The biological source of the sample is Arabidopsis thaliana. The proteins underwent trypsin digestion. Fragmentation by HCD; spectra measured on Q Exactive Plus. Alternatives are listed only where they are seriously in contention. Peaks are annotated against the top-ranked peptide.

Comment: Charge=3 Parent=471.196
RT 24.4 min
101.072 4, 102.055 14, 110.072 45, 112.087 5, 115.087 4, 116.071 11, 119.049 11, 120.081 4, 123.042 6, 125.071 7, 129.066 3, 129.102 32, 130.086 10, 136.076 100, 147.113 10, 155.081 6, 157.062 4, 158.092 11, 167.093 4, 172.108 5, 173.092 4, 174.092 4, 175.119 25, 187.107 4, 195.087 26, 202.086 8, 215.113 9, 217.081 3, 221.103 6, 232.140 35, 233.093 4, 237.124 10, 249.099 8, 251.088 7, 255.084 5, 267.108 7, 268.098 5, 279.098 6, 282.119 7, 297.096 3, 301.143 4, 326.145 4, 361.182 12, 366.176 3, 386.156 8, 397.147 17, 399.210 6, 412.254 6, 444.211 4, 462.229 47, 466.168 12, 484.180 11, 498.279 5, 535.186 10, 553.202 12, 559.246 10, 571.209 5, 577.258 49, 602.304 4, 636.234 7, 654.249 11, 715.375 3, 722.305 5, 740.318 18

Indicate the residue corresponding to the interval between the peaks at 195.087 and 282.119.
The separation is 87.032, consistent with serine (S) at residue mass 87.032.

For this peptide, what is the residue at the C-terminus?
R (arginine).

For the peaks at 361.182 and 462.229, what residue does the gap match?
The separation is 101.047, consistent with threonine (T) at residue mass 101.048.

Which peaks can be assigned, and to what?
y1 175.119, y2 232.140, y3 361.182, y4 462.229, y5 577.258, y6 740.318, b2 195.087, b3 282.119, b4 397.147, b5 484.180, b6 571.209, y1-NH3 158.092, y2-NH3 215.113, y5-H2O 559.246, y6-H2O 722.305, b5-H2O 466.168, b6-H2O 553.202, b7-H2O 654.249, a2 167.093, internal DT 217.081, internal YD 279.098, imm E 102.055, imm H 110.072, imm R-NH3 112.087, imm Y 136.076

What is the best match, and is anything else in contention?
HGSDSSTYDTEGR, 99%

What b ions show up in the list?
b2, b3, b4, b5 and b6.